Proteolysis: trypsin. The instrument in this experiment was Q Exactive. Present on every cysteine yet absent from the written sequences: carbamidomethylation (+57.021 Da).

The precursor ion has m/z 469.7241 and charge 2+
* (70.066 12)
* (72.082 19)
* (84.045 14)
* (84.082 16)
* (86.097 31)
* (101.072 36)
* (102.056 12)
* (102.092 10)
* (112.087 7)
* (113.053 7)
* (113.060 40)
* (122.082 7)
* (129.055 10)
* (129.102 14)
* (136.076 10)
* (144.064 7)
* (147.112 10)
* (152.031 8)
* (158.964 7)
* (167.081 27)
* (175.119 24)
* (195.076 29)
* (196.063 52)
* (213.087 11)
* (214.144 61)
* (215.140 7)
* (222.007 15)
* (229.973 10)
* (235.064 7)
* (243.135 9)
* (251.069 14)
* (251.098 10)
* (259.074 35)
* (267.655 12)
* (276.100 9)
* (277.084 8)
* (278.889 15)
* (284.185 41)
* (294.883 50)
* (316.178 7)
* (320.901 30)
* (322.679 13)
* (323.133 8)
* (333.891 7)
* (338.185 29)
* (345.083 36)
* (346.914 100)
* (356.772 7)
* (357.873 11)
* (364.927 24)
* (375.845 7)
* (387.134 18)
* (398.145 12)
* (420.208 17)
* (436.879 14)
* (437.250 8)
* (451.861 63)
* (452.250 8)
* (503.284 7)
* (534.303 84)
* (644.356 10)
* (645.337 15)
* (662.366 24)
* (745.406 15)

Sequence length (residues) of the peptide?
7 residues in total.

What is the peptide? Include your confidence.
EM[+15.9949]QPVYR, confident, 99%

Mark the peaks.
70.066 -> imm P; 72.082 -> imm V; 84.045 -> imm E-H2O; 101.072 -> imm Q; 102.056 -> a1; 112.087 -> imm R-NH3; 136.076 -> imm Y; 175.119 -> y1; 213.087 -> b2-CH4SO; 259.074 -> b2-H2O; 267.655 -> y4 2+; 277.084 -> b2; 338.185 -> y2; 387.134 -> b3-H2O; 437.250 -> y3; 534.303 -> y4; 645.337 -> y5-NH3; 662.366 -> y5

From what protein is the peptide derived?
Xyloside xylosyltransferase 1 (Xxylt1, Q3U4G3), residues 255 to 261.

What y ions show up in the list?
y1, y2, y3, y4 and y5.

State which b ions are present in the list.
b2.

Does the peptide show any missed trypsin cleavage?
None present.